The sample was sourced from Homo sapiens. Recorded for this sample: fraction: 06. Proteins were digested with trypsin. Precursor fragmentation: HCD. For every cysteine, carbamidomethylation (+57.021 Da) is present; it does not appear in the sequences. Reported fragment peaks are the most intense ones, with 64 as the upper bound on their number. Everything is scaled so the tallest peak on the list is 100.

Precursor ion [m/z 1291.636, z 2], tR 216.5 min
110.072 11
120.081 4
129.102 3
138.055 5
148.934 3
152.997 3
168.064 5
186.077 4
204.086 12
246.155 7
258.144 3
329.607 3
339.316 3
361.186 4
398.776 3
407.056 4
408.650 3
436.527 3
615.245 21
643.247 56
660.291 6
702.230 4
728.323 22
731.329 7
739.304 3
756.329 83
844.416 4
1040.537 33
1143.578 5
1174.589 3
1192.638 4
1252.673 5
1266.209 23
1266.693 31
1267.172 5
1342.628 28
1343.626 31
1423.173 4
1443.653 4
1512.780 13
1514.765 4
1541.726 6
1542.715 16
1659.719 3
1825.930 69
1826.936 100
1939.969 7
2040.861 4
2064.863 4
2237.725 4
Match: FNDEHIPESPYLVPVIAPSDDAR as its M+1 isotope (fairly confident)
Formula: C116H173N29O38
Share of listed intensity explained: 57%
Cleavages seen: 9 of 22
Protein: Filamin-B (FLNB, O75369)
Interpreted peaks:
ion	m/z
imm H	110.072
imm F	120.081
y2	246.155
y3	361.186
b5	643.247
y6	660.291
y7	731.329
b6-NH3	739.304
b6	756.329
y8	844.416
y10	1040.537
y12	1252.673
b13	1541.726
y17	1825.930
y17 isotope	1826.936